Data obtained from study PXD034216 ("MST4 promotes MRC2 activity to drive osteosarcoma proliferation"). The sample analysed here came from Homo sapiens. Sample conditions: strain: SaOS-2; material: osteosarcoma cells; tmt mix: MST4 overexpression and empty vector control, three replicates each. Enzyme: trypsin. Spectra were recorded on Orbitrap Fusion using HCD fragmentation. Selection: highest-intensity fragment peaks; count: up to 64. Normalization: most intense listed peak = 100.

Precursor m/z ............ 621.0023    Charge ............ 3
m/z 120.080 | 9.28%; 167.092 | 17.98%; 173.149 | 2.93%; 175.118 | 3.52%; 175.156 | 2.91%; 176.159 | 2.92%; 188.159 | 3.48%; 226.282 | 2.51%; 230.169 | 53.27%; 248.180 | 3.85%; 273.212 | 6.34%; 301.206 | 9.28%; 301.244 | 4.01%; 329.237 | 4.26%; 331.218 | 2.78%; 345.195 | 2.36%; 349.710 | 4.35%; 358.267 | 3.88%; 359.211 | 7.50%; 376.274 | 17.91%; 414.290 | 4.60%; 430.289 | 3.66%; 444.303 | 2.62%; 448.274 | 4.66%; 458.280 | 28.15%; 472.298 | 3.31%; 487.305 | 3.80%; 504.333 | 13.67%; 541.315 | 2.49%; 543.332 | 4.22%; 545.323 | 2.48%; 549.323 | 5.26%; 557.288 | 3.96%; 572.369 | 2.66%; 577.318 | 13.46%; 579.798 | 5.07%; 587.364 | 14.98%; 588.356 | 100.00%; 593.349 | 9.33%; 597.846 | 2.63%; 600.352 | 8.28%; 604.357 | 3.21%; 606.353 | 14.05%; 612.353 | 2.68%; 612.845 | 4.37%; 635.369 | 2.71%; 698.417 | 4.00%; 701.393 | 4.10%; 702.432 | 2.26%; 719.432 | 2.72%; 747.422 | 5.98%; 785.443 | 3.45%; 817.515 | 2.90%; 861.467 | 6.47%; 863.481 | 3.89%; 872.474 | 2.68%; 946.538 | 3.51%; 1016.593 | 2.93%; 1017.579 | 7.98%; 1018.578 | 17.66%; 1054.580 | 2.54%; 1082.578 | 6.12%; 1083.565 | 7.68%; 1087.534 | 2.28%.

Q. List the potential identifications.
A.
* (+229.16)-AIEGFNQSSH(+57.02)QK(+229.16): 90%

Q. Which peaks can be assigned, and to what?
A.
- 230.169: tag ion
- 376.274: y1
- 504.333: y2
- 301.206: b1
- 120.080: immonium F
- 600.352: b4
- 861.467: b6
- 273.212: a1
- 747.422: b5
- 414.290: b2
- 349.710: y3++
- 543.332: b3
- 698.417: y3
- 358.267: y1-H2O
- 487.305: y2-NH3
- 785.443: y4
- 719.432: a5
- 872.474: y5

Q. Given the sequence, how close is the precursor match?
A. Theoretical m/z 621.0038; mass error -2.4 ppm.